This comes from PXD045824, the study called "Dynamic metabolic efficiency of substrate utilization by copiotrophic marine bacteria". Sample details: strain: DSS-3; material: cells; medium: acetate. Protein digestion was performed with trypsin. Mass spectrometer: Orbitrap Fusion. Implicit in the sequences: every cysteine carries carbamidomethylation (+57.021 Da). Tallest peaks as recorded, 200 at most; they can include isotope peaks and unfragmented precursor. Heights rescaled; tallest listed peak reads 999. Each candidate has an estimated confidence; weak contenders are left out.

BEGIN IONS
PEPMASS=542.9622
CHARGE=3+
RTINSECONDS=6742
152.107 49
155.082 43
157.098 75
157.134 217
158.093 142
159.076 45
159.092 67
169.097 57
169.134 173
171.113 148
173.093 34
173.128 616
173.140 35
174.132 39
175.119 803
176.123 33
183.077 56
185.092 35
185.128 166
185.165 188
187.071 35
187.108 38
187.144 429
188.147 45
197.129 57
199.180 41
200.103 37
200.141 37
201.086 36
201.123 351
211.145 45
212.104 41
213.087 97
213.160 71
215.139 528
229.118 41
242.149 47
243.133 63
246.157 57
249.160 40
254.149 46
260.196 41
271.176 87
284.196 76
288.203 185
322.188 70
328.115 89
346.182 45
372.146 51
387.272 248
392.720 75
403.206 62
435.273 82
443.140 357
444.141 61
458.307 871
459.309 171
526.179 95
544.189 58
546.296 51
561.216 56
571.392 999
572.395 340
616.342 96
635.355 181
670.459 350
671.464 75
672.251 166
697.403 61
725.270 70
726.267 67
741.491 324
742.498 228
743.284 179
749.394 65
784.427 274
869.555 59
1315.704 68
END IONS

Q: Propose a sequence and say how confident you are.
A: LTPDDDTQAVLAVLR, 99%

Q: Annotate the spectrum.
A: 175.119 y1, 288.203 y2, 387.272 y3, 458.307 y4, 571.392 y5, 670.459 y6, 741.491 y7, 869.555 y8, 215.139 b2, 158.093 y1-NH3, 271.176 y2-NH3, 197.129 b2-H2O, 187.144 a2, 284.196 a3, 157.134 int(LA-CO), 171.113 int(AV), 185.092 int(PD-CO), 185.128 int(LA), 185.165 int(VL-CO), 200.103 int(QA), 213.087 int(PD), 213.160 int(VL), 328.115 int(PDD), 443.140 int(PDDD), 544.189 int(PDDDT), 672.251 int(PDDDTQ), 176.123 y1 M+1, 188.147 a2 M+1, 444.141 int(PDDD) M+1, 459.309 y4 M+1, 572.395 y5 M+1, 671.464 y6 M+1, 742.498 y7 M+1

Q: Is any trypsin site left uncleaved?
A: No missed sites.

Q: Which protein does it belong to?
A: Transporter, AcrB/AcrD/AcrF family (SPO2332, Q5LR00, Ruegeria pomeroyi), residues 923 to 937.

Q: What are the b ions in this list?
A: b2.

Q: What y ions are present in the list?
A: y1, y2, y3, y4, y5, y6, y7 and y8.